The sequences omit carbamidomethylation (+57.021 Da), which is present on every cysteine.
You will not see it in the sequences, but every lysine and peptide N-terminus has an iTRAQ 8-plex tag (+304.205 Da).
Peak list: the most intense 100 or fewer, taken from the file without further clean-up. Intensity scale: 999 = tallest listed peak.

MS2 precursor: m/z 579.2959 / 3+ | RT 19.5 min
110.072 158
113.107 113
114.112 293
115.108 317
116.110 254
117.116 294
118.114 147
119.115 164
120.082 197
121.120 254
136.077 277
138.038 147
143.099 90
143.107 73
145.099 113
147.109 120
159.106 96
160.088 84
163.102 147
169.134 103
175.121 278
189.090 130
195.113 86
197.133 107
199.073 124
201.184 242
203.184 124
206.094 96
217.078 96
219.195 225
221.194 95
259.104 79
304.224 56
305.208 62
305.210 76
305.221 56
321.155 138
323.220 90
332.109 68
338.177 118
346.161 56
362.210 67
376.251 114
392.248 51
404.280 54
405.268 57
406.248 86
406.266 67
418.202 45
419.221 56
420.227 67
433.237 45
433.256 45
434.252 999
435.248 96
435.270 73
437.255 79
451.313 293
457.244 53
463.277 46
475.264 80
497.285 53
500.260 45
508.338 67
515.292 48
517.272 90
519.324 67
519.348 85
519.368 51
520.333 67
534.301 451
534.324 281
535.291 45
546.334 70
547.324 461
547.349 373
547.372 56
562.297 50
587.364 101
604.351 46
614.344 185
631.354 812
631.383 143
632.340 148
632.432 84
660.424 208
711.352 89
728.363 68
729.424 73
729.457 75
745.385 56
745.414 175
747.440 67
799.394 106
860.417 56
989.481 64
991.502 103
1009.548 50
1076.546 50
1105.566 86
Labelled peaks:
175.121	y1 +R
338.177	y2 +Y
437.255	y3 +V
534.301	y4 +P
631.354	y5 +P
745.385	y6 +N
860.417	y7 +D
989.481	y8 +E
434.252	b1 +E
547.349	b2 +L
660.424	b3 +L
747.440	b4 +S
991.502	b6 +ED
1105.566	b7 +N
321.155	y2-NH3
420.227	y3-NH3
517.272	y4-NH3
728.363	y6-NH3
729.457	b4-H2O
406.266	a1
519.348	a2
632.432	a3
332.109	internal SED
457.244	internal PPVY
136.077	imm(Y)
305.210	tag ion
113.107	reporter
114.112	reporter
115.108	reporter
116.110	reporter
117.116	reporter
118.114	reporter
119.115	reporter
121.120	reporter
ID: ELLSEDNPPVYR
Assignment confidence: near certain
Modifications: only the fixed ones | Bond coverage: 11 of 11 | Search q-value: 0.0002 | Observed mass: 1734.866 Da

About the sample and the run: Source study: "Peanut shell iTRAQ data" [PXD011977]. The sample under study is from Arachis hypogaea. Experimental condition: run type: fraction series; material: shell; extract: high-pH reversed-phase peptide fraction; itraq channels: mixed treatment conditions. enzyme=trypsin. Mass spectrometer used: TripleTOF 5600.